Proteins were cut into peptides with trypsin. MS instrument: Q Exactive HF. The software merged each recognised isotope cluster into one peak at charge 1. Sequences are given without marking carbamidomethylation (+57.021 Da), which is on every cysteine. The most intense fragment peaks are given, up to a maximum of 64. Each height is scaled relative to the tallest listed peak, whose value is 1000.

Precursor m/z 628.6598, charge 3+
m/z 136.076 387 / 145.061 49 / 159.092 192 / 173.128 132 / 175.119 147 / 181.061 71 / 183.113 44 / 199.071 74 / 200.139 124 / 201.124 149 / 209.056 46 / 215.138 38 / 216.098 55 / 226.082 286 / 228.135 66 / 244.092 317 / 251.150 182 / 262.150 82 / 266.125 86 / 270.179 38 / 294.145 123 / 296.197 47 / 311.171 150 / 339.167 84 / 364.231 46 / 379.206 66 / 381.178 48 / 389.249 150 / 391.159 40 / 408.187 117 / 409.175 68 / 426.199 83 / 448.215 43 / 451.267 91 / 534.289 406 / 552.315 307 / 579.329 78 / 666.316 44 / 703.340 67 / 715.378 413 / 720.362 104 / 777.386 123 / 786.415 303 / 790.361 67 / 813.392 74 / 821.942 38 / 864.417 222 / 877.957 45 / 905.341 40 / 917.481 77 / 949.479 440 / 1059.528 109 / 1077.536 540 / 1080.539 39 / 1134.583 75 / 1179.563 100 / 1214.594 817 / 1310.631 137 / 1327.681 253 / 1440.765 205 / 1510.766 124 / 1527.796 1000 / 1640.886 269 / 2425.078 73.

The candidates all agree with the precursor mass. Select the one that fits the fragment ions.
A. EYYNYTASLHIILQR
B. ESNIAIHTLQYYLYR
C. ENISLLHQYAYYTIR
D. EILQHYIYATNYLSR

C, i.e. ENISLLHQYAYYTIR.

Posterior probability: 0.99
Peak annotations: y1 +R (175.119), y3 +TI (389.249), y4 +Y (552.315), y5 +Y (715.378), y6 +A (786.415), y7 +Y (949.479), y8 +Q (1077.536), y9 +H (1214.594), y10 +L (1327.681), y11 +L (1440.765), y12 +S (1527.796), y13 +I (1640.886), y14(2+) +N (877.957), b2 +EN (244.092), y8-H2O (1059.528), y12-NH3 (1510.766), b2-H2O (226.082), b3-H2O (339.167), b4-H2O (426.199), b8-H2O (917.481), b9-H2O (1080.539), a2 (216.098), internal IS-CO (173.128), internal IS-H2O (183.113), internal NI-CO (200.139), internal IS (201.124), internal TI (215.138), internal NI (228.135), internal LH (251.150), internal HQ (266.125), internal LLH (364.231), internal LHQ (379.206), internal SLLH (451.267), immonium Y (136.076)